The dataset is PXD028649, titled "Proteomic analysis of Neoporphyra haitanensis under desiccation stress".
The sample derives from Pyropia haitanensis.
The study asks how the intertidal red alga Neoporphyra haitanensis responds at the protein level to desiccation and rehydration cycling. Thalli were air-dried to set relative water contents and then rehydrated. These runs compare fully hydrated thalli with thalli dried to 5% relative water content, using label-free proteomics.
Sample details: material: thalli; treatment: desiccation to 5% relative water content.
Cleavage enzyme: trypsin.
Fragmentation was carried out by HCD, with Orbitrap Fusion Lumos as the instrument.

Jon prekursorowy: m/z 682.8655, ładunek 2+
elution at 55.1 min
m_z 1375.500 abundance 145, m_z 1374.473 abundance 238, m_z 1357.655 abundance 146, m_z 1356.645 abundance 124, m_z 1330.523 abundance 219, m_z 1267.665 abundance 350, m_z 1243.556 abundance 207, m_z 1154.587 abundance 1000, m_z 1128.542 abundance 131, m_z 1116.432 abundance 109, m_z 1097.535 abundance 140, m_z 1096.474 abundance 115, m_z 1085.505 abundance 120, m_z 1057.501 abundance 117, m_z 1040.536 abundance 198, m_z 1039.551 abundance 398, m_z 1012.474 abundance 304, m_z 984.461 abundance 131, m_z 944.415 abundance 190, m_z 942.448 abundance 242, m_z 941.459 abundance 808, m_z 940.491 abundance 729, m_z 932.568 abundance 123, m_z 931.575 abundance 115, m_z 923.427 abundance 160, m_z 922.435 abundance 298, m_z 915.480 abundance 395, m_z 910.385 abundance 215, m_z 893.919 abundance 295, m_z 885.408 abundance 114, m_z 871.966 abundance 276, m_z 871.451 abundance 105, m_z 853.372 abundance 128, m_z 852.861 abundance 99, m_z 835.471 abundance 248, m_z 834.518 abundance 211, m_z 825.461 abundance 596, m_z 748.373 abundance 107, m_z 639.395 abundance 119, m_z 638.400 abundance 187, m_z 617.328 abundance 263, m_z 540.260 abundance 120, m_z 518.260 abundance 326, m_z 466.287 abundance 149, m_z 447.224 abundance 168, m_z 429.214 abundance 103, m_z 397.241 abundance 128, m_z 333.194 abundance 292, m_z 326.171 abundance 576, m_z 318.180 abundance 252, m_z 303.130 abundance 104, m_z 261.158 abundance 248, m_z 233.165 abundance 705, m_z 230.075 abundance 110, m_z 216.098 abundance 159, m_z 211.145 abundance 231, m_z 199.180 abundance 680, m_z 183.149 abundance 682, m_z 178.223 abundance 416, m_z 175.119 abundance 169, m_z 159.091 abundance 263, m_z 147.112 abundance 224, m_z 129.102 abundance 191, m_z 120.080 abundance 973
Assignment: PLDVDGYVAFLR, high
PTMs: none; Formula: C64H97N15O18; Calculated monoisotopic mass: 1363.7136 Da; Error: +2.1 ppm; Share of listed intensity explained: 35%; Backbone bonds with an ion: 6 of 11; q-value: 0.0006; Order not fixed by the main ion series: G6-L11
Identified fragments: 1154.59 (y10); 120.08 (imm. F); 940.49 (y8); 183.15 (a2); 825.46 (y7); 326.17 (b3); 1039.55 (y9); 1267.67 (y11); 318.18 (int VAF); 211.15 (b2); 175.12 (y1); 540.26 (b5)